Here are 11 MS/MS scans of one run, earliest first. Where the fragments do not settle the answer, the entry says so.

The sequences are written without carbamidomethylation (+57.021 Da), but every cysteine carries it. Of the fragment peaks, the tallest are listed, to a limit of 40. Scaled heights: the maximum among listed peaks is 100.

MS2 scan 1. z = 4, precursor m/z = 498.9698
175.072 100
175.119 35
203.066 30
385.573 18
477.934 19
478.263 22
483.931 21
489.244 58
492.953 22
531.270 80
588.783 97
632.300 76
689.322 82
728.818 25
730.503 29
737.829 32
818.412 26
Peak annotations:
175.119 → y1 +R
489.244 → y4 +NAE
818.412 → y6 +SK(+114.04)
531.270 → y8++ +DK
588.783 → y9++ +D
632.300 → y10++ +S
689.322 → y12++ +GG
203.066 → b2 +DS
737.829 → y13-NH3++
175.072 → a2
Ranking:
1. DSGNQNGGSDDKSK(+114.04)NAER, 75%
2. DSGNQNGGSDDK(+114.04)SKNAER, 10%
The doubt is over which residue is modified.
Measured neutral mass: 1991.850 Da

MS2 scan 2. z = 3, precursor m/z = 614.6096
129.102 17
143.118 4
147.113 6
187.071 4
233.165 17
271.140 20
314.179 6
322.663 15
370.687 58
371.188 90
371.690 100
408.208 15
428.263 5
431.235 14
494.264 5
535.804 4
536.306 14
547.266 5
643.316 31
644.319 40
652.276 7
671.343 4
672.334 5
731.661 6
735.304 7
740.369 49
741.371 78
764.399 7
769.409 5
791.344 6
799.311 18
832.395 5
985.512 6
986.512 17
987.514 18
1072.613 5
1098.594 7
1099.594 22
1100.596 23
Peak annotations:
147.113 → y1 +K
408.208 → y4 +SSS
652.276 → y6 +ED
799.311 → y7 +M(+15.99)
129.102 → y1-H2O
233.165 → a2
Ranking:
1. FLK(+114.04)HMNSAM(+15.99)EDSSSK, 85%
2. other, 15%
Share of listed intensity explained: 10%
Source protein: Lysosomal-associated transmembrane protein 5 (Laptm5, Q61168)
Residues: 214-228
Species: Mus musculus
Measured neutral mass: 1840.807 Da

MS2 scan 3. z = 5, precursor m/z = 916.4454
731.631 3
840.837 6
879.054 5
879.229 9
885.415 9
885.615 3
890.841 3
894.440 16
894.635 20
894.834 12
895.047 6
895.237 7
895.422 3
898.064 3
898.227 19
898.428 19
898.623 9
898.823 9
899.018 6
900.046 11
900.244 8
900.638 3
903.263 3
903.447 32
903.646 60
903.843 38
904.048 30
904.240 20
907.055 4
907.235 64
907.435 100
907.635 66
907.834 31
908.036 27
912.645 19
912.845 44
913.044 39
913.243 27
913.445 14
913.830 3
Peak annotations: -
Ranking: none found
Measured neutral mass: 4577.191 Da

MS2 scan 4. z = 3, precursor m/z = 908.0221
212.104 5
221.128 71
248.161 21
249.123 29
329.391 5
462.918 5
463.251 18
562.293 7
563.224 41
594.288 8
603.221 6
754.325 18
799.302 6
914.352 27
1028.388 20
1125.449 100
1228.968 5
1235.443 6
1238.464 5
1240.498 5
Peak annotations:
248.161 → y2 +TK
463.251 → y4 +SQ
594.288 → y5 +M
754.325 → y6 +C
914.352 → y7 +C
1028.388 → y8 +N
1125.449 → y9 +P
563.224 → y9++
249.123 → b2 +TF
562.293 → b4 +AK(+114.04)
799.302 → b15++
1228.968 → b22-H2O++
221.128 → a2
212.104 → NP internal
Ranking:
1. TFAK(+114.04)DGGCCGGSGNNPNCCMSQTK, 90%
Share of listed intensity explained: 92%
Source protein: Xanthine dehydrogenase/oxidase (Xdh, Q00519)
Residues: 164-187
Species: Mus musculus
Measured neutral mass: 2721.044 Da

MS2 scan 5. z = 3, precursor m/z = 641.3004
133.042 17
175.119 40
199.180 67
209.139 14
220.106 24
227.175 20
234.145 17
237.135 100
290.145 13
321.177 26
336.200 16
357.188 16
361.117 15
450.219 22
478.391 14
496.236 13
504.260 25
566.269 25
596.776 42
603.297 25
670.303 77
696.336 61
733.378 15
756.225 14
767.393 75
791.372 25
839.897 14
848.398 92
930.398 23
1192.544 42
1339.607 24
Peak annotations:
234.145 → y2 +SK
321.177 → y3 +S
450.219 → y4 +E
767.393 → y7 +AFV
237.135 → b2 +VH
336.200 → b3 +V
496.236 → b4 +C
209.139 → a2
361.117 → CAE internal
133.042 → Imm-C(cam)
Ranking:
1. VHVCAECGK(+114.04)AFVESSK, 90%
Share of listed intensity explained: 31%
Measured neutral mass: 1920.879 Da

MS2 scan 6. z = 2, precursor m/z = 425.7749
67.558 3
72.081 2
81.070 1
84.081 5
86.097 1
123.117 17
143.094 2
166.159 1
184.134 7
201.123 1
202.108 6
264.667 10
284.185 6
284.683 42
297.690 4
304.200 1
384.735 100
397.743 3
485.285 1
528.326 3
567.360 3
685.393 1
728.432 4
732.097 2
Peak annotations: -
Ranking: unassigned
Measured neutral mass: 849.535 Da

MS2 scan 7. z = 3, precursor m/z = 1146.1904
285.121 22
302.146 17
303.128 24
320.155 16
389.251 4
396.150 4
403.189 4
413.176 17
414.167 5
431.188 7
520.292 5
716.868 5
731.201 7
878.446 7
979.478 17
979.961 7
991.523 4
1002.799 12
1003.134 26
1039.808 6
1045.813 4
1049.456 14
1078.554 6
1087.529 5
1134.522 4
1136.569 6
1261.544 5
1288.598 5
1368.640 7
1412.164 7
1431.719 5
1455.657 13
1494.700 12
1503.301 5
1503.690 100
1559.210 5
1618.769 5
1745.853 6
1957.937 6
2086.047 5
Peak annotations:
389.251 → y2 +K(+114.04)K
520.292 → y3 +M
878.446 → y6 +TEQ
991.523 → y7 +L
1078.554 → y8 +S
1431.719 → y12
1745.853 → y16
1957.937 → y18 +PD
979.478 → y18++
2086.047 → y19 +K
1136.569 → y21++ +VS
1503.690 → y28++
303.128 → b3 +SNT
431.188 → b4 +Q
1494.700 → y28-H2O++
1559.210 → y29-NH3++
285.121 → b3-H2O
413.176 → b4-H2O
414.167 → b4-NH3
Ranking:
1. SNTQPSSCSSEVSKPDGAGEGPAQSLTEQMK(+114.04)K, 90%
Share of listed intensity explained: 60%
Source protein: Sequestosome-1 (Sqstm1, Q64337)
Residues: 284-315
Species: Mus musculus
Measured neutral mass: 3435.549 Da

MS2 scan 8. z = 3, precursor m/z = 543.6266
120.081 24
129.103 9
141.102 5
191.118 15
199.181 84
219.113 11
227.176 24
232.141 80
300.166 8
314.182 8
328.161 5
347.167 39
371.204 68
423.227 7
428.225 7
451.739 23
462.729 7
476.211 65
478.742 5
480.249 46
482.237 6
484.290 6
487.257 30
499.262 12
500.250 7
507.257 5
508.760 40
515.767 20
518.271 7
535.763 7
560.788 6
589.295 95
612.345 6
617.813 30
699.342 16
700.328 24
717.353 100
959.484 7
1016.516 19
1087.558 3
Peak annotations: -
Ranking: not identified
Measured neutral mass: 1627.858 Da

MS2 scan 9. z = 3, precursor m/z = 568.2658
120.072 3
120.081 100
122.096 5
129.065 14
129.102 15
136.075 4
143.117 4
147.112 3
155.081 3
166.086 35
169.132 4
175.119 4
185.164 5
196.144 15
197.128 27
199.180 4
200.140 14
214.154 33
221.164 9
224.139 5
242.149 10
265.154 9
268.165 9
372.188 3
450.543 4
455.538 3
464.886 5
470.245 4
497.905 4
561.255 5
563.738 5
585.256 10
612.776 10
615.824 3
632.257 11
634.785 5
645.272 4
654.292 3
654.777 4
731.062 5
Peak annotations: -
Ranking: no reliable match
Measured neutral mass: 1701.776 Da

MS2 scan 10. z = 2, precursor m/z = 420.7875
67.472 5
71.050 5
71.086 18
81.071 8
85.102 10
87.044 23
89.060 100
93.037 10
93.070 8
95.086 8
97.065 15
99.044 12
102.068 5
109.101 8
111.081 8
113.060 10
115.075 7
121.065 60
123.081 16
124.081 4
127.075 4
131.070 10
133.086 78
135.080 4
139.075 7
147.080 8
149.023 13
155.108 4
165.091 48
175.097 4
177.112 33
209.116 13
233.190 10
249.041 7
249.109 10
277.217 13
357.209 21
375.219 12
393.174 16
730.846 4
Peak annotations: -
Ranking: none found
Measured neutral mass: 839.560 Da

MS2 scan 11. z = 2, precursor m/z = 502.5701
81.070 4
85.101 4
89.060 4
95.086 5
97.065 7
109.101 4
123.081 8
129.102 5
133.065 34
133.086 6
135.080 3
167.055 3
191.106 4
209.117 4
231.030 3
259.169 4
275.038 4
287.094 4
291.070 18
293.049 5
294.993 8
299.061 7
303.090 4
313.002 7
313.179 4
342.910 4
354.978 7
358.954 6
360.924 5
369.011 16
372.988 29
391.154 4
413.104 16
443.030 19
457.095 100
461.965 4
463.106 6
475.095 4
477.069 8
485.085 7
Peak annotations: -
Ranking: unknown
Measured neutral mass: 1003.126 Da

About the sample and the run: The sample derives from Mus musculus. Sample details: material: macrophages; treatment: vehicle (PBS); extract: K-ε-GG ubiquitin remnant peptide enrichment. enzyme=trypsin. Mass spectrometer: Q Exactive. Fragmentation method: HCD.